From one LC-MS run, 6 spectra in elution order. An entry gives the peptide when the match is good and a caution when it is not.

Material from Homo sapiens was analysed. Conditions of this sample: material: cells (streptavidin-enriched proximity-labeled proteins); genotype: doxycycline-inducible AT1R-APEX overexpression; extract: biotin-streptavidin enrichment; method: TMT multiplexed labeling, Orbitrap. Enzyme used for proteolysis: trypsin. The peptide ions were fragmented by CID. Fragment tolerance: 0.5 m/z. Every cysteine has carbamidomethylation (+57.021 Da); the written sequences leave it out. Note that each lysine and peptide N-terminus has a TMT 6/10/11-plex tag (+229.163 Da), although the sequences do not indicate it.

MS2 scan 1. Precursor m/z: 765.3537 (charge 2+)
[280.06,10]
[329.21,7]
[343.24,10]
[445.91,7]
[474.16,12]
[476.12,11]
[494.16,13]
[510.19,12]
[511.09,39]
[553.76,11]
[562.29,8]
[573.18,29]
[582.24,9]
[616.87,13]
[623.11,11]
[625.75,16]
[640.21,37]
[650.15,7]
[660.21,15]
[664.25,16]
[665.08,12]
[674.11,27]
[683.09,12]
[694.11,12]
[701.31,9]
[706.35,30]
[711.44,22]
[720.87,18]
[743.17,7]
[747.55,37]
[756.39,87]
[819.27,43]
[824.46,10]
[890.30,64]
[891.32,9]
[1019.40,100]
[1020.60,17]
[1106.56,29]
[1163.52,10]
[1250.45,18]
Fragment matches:
280.06 → y2
476.12 → b2
494.16 → y5-NH3
511.09 → y5
623.11 → y6-NH3
640.21 → y6
694.11 → y7-NH3
706.35 → b4
711.44 → y7
756.39 → parent-H2O++
819.27 → b5
824.46 → y8
890.30 → b6
891.32 → b6 isotope
1019.40 → b7
1106.56 → b8
1163.52 → b9
1250.45 → b10
Call: MDTELAESGSNF
Match probability: 0.99
Alternative assignments: nothing close
PTMs: only the fixed ones | Chemical formula: C61[13C]4H101N14[15N]O25S | Monoisotopic mass: 1528.6918 Da | Error: +0.7 ppm

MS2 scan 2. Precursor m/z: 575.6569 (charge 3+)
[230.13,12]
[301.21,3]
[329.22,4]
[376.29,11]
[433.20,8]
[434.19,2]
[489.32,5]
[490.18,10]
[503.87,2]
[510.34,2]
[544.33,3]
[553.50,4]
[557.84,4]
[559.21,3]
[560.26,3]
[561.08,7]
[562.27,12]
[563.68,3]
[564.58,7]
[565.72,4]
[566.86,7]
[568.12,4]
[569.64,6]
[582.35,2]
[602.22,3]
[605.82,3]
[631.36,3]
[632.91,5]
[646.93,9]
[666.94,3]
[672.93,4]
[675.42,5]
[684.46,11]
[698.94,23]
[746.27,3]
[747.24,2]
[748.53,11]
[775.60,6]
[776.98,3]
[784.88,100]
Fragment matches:
301.21 → a1
329.22 → b1
376.29 → y1
433.20 → y2
434.19 → y2 isotope
544.33 → y3-H2O
562.27 → y3
602.22 → b3
605.82 → y9++
646.93 → b9++
675.42 → b10++
698.94 → y10++
Call: VWSPLVTEEGK plus a sodium ion in place of a proton (+21.982 Da), site not determined
Match probability: 0.90
Alternative assignments: nothing close

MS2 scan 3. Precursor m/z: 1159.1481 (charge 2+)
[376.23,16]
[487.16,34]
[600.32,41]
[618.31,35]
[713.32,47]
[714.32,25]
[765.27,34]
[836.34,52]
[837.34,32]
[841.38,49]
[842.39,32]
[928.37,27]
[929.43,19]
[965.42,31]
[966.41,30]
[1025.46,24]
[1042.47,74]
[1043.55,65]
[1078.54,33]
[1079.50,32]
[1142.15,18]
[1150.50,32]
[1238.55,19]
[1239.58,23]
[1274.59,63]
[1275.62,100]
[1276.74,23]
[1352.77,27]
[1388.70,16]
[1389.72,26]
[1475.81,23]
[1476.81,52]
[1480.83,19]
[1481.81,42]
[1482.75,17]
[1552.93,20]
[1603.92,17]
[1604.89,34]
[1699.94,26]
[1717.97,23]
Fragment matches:
376.23 → y1
487.16 → b2
600.32 → b3
618.31 → y4
713.32 → b4
714.32 → b4 isotope
765.27 → y5
836.34 → y6
837.34 → y6 isotope
841.38 → b5
842.39 → b5 isotope
928.37 → b6
929.43 → b6 isotope
965.42 → y7
1025.46 → b7-H2O
1078.54 → y8
1150.50 → parent-H2O++
1239.58 → b9
1274.59 → y10
1352.77 → b10
1389.72 → y11
1476.81 → y12
1481.81 → b11
1482.75 → b11 isotope
1552.93 → b12
1604.89 → y13
1699.94 → b13
1717.97 → y14
Call: EQLLQSN[Deamidated]PVLEAFGNAK
Match probability: 0.75
Alternative assignments: EQLLQ[Deamidated]SNPVLEAFGNAK, probability 0.20
Too few site-determining ions to place the modification firmly.

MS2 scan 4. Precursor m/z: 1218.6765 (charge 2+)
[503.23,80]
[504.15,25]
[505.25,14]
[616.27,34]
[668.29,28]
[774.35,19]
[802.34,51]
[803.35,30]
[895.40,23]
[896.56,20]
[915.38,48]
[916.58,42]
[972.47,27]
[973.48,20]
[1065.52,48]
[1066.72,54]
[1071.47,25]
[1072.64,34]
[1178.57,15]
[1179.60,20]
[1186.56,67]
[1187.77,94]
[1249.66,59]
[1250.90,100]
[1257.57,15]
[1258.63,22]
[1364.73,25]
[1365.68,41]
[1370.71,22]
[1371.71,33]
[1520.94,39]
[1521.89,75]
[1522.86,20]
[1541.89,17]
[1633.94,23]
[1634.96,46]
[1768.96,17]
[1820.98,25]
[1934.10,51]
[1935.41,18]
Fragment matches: no assignments
Call: unidentified

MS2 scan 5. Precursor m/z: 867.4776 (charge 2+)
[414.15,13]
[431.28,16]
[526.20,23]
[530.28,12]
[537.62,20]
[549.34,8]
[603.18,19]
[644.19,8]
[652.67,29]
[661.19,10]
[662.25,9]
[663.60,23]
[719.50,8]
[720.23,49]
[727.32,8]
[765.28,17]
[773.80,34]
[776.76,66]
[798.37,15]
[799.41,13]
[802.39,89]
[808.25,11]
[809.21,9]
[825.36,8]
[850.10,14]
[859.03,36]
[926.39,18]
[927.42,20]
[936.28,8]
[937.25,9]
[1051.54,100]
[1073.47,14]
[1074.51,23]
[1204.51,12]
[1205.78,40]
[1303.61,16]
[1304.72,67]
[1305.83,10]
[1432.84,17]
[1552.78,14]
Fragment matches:
414.15 → a2 or y4-NH3
431.28 → y4
530.28 → y5
644.19 → y6-NH3
661.19 → y6
727.32 → b5
798.37 → b6
808.25 → y7
926.39 → b7
936.28 → y8
1073.47 → b8
1204.51 → b9
1303.61 → b10
Call: IVGDLAQFMVQNGL
Match probability: 0.90
Alternative assignments: nothing close
PTMs: only the fixed ones | Chemical formula: C75[13C]4H129N18[15N]O22S | Monoisotopic mass: 1732.9385 Da | Error: +1.2 ppm

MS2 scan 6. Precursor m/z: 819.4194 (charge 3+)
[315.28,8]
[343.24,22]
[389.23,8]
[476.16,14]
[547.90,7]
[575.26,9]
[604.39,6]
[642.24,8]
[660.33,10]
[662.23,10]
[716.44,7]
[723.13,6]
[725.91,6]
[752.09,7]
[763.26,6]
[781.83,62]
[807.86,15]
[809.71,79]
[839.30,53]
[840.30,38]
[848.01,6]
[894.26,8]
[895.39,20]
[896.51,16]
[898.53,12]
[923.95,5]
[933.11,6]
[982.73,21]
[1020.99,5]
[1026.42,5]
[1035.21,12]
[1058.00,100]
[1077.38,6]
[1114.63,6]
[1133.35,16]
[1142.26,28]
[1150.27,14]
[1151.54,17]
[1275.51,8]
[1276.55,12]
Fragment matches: no assignments
Call: unidentified